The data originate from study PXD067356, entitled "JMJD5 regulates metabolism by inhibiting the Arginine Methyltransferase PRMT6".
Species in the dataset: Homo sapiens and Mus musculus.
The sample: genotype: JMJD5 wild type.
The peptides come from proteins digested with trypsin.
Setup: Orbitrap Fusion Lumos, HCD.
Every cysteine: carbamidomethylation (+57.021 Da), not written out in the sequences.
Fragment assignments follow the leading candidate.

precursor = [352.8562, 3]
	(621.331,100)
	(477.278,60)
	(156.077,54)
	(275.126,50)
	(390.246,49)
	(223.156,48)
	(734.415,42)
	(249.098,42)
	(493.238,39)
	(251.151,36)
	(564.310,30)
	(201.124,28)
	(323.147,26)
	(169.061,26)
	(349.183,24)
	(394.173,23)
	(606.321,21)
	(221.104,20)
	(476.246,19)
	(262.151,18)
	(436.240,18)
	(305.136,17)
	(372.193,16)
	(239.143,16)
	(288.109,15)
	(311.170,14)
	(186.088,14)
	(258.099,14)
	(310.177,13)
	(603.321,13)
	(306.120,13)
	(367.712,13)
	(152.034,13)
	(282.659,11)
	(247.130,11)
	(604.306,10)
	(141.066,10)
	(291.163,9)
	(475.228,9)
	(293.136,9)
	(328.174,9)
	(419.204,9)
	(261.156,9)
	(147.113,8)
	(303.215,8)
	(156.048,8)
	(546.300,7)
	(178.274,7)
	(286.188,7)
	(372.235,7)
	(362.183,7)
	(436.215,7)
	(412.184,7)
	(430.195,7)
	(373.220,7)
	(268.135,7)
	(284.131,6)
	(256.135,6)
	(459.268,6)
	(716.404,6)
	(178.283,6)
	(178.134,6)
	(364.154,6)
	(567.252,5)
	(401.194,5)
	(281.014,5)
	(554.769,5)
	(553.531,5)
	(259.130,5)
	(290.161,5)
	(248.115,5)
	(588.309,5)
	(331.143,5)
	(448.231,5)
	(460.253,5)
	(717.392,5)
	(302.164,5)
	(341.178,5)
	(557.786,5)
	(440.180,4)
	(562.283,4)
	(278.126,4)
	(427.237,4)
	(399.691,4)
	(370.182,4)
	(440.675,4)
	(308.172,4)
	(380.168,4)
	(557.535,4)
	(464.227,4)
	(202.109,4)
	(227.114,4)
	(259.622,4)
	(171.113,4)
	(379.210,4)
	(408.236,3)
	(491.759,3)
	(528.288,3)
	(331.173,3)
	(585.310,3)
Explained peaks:
621.331 y6
477.278 y4
390.246 y3
223.156 HL-CO internal
734.415 y7
251.151 HL internal
564.310 y5
323.147 b3
169.061 b2-NH3
436.240 y8++
305.136 b3-H2O
239.143 y4++
311.170 y6++
186.088 b2
603.321 y6-H2O
306.120 b3-NH3
367.712 y7++
282.659 y5++
247.130 b5++
604.306 y6-NH3
291.163 y8+++
419.204 b4-NH3
147.113 y1
303.215 y2
546.300 y5-H2O
286.188 y2-NH3
372.235 y3-H2O
373.220 y3-NH3
459.268 y4-H2O
716.404 y7-H2O
460.253 y4-NH3
717.392 y7-NH3
302.164 y6-H2O++
427.237 y8-H2O++
308.172 HLG internal
171.113 LG internal
379.210 QHL internal
491.759 y9-NH3++
331.173 SSR internal
Best match: GQHLGSSSRK, probability 99%
PTMs: none
Theoretical neutral mass: 1055.5472 Da
Precursor error: -0.4 ppm
Bond coverage: 8 of 9
Neutral mass: 1055.547 Da
Residues whose order the peaks leave open: G1-Q2